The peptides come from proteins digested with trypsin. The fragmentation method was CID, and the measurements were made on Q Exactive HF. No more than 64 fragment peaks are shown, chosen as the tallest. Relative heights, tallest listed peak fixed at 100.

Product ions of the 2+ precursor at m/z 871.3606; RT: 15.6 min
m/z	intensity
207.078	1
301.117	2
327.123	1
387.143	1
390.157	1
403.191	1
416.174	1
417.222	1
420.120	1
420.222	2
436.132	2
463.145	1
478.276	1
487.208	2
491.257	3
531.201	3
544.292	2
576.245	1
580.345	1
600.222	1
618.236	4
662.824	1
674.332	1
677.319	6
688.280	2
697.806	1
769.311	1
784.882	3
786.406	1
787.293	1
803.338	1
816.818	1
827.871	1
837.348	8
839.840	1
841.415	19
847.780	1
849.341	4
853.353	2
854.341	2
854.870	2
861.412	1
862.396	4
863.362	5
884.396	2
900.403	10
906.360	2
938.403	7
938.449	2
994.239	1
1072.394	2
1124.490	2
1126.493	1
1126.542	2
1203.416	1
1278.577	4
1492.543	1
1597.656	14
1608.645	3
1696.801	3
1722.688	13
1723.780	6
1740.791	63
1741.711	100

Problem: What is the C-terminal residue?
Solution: Arginine, R.

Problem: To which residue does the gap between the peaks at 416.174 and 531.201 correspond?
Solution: The two peaks differ by 115.027; this matches aspartate (D), residue mass 115.027.

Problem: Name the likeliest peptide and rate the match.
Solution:
1) [+57.0215]-SPSSDSWTC[+57.0215]ADASTGR 0.90

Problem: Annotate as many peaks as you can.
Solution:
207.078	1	?
301.117	2	?
327.123	1	?
387.143	1	?
390.157	1	?
403.191	1	y4-NH3
416.174	1	b4
417.222	1	?
420.120	1	?
420.222	2	y4
436.132	2	?
463.145	1	?
478.276	1	?
487.208	2	?
491.257	3	y5
531.201	3	b5
544.292	2	?
576.245	1	?
580.345	1	?
600.222	1	b6-H2O
618.236	4	b6
662.824	1	?
674.332	1	?
677.319	6	y7
688.280	2	?
697.806	1	?
769.311	1	?
784.882	3	?
786.406	1	?
787.293	1	?
803.338	1	?
816.818	1	?
827.871	1	?
837.348	8	y8
839.840	1	?
841.415	19	?
847.780	1	?
849.341	4	?
853.353	2	?
854.341	2	?
854.870	2	?
861.412	1	?
862.396	4	?
863.362	5	?
884.396	2	?
900.403	10	?
906.360	2	?
938.403	7	y9
938.449	2	?
994.239	1	?
1072.394	2	?
1124.490	2	y10
1126.493	1	?
1126.542	2	?
1203.416	1	?
1278.577	4	?
1492.543	1	b14-H2O
1597.656	14	y15
1608.645	3	?
1696.801	3	?
1722.688	13	?
1723.780	6	?
1740.791	63	?
1741.711	100	precursor

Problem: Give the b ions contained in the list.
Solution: b4, b5 and b6.

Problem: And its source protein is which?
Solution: ADP-ribosylation factor GTPase-activating protein 1 (Arfgap1, Q9EPJ9), residues 342 to 357.